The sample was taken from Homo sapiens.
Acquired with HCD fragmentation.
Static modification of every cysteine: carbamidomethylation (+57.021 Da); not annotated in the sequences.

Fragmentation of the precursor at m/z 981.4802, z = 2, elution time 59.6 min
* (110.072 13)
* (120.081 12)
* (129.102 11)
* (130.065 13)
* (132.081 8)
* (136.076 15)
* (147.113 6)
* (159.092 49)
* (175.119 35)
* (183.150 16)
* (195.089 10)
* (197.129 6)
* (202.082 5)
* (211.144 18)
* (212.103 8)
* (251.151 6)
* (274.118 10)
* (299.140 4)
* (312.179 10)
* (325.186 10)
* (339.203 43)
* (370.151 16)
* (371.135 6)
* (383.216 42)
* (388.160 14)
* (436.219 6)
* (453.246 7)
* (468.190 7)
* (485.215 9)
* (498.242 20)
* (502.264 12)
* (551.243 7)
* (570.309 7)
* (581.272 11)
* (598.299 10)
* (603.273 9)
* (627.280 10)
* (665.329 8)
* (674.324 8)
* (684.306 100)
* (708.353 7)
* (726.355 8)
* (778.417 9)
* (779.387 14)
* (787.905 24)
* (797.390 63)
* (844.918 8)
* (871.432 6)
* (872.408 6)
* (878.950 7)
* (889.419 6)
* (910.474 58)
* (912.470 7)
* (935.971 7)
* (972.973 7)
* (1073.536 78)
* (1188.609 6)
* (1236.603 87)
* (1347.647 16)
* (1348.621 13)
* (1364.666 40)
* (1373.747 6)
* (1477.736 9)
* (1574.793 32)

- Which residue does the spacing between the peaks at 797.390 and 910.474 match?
  Here the gap is 113.084, a match for leucine or isoleucine (L/I) with its residue mass of 113.084.

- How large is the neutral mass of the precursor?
  1960.946 Da, i.e. (m/z − 1.00728) × 2.

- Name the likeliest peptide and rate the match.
  WSNPLQYYLLGEDAHR [secure, 99%]

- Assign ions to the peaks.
  y6+ 684.306, y10+ 1236.603, y9+ 1073.536, y7+ 797.390, y8+ 910.474, W immonium 159.092, int. PLQ 339.203, y3+ 383.216, y11+ 1364.666, y1+ 175.119, y13+ 1574.793, y13++ 787.905, y4+ 498.242, int. PL 211.144, int. PL-CO 183.150, y11-NH3+ 1347.647, b3-H2O+ 370.151, Y immonium 136.076, y7-H2O+ 779.387, b3+ 388.160, H immonium 110.072, int. PLQY 502.264, b5-NH3+ 581.272, y2+ 312.179, int. NPL 325.186, y5+ 627.280, b5+ 598.299, b2+ 274.118, b4+ 485.215, int. PLQYYL 778.417, y12+ 1477.736, y14++ 844.918, b6+ 726.355, int. NP 212.103, int. PLQYY 665.329, y11-NH3++ 674.324, int. NPLQ 453.246, precursor-NH3++ 972.973, b6-H2O+ 708.353, b4-NH3+ 468.190, b7+ 889.419, b3-NH3+ 371.135, int. SN 202.082

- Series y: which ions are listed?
  y1, y2, y3, y4, y5, y6, y7, y8, y9, y10, y11, y12, y13 and y14.

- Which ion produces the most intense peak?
  Ion: y6+. m/z: 684.306. Corresponds to the last 6 residues (GEDAHR), charge 1+.